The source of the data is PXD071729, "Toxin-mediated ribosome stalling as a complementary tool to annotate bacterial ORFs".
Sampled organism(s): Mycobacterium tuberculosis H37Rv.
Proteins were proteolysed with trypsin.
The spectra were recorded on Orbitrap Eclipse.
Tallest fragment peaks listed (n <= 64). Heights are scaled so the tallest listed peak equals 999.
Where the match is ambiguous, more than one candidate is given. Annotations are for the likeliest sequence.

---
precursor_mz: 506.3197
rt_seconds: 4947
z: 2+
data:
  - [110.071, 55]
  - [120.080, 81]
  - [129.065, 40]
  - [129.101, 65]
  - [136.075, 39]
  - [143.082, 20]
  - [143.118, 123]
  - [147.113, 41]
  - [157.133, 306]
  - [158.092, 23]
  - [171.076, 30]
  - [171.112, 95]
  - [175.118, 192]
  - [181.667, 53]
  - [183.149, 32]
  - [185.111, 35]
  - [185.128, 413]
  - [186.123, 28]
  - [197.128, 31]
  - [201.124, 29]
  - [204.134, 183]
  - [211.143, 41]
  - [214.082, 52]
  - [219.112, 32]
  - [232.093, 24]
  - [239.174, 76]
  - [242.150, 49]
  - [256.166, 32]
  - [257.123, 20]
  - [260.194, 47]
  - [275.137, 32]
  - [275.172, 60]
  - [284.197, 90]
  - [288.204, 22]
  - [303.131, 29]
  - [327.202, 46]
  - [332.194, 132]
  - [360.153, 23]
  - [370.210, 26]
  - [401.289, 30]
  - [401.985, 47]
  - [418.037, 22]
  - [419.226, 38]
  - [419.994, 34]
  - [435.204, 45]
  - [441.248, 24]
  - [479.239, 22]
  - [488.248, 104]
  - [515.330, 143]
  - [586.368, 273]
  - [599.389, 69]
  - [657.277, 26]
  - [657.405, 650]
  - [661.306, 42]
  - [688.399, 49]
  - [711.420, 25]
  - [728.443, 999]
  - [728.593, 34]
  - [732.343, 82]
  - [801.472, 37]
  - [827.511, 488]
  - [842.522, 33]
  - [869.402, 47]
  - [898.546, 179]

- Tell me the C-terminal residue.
  Arginine, R.

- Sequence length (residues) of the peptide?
  Its length is 10 residues.

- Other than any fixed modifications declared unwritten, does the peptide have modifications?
  The answer is no.

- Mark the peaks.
  175.118 -> y1 +R | 288.204 -> y2 +L | 401.289 -> y3 +L | 515.330 -> y4 +N | 586.368 -> y5 +A | 657.405 -> y6 +A | 728.443 -> y7 +A | 827.511 -> y8 +V | 898.546 -> y9 +A | 185.128 -> b2 +LA | 284.197 -> b3 +V | 158.092 -> y1-NH3 | 711.420 -> y7-NH3 | 157.133 -> a2 | 143.082 -> int(AA) | 143.118 -> int(AV-CO) | 171.112 -> int(AV) | 242.150 -> int(AVA) | 257.123 -> int(AAN) | 370.210 -> int(AANL)

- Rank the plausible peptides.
  LAVAAANLLR - near certain

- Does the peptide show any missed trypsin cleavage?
  No missed sites.